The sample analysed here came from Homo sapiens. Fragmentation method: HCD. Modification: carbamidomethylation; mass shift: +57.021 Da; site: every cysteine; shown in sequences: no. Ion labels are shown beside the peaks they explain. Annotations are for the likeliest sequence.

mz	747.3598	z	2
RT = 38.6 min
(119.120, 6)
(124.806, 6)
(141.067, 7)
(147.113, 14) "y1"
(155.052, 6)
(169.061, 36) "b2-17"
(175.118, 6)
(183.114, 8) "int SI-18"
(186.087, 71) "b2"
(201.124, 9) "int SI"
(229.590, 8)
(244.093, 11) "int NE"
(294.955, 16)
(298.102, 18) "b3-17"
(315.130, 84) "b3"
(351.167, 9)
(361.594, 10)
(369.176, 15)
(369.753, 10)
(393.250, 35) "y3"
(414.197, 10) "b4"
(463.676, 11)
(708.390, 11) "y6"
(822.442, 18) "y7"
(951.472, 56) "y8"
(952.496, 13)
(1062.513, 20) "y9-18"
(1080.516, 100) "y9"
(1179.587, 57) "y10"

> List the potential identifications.
ANEVEENDSIFVK
Posterior probability: 99%

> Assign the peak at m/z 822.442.
m/z 822.442: y7, the last 7 residues (NDSIFVK), charge 1+.

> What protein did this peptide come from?
Fanconi anemia group D2 protein (FANCD2, Q9BXW9), residues 38 to 50.